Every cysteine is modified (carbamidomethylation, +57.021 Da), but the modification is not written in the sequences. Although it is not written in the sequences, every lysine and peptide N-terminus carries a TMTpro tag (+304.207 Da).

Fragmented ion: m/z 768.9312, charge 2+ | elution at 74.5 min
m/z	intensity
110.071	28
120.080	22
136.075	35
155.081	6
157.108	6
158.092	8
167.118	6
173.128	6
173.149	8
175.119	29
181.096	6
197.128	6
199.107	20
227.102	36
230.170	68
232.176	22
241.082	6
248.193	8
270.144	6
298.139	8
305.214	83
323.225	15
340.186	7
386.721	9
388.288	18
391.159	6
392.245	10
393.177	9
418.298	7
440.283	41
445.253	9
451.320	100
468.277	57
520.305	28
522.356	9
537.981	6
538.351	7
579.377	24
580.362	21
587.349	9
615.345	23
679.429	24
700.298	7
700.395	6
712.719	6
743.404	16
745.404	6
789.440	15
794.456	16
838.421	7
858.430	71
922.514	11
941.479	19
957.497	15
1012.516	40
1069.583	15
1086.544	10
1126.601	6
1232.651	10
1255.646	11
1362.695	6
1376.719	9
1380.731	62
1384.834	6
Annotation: y1 +K 451.320, y2 +E 580.362, y3 +V 679.429, y4 +D 794.456, y5 +Q 922.514, y6 +F 1069.583, b1 +Y 468.277, b2 +F 615.345, b3 +Q 743.404, b4 +D 858.430, b5 +V 957.497, b6 +E 1086.544, a1 440.283, a2 587.349, internal-FQD 391.159, F immonium 120.080, Y immonium 136.075, whole tag 305.214
Best hit: YFQDVEK
Confidence: firm
Modified residues: only the fixed ones
Precursor mass error: -0.2 ppm
Share of listed intensity explained: 47%
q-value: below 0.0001
Protein match: Trafficking protein particle complex subunit 12 (Trappc12, Q8K2L8)
Neutral mass: 1535.848 Da

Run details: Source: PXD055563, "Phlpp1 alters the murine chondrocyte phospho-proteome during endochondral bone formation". The origin of the sample is Mus musculus. The sample: material: chondrocytes; extract: total protein (unenriched); fraction: 05. Protein cleavage by trypsin. Analysis was carried out on Orbitrap Fusion Lumos.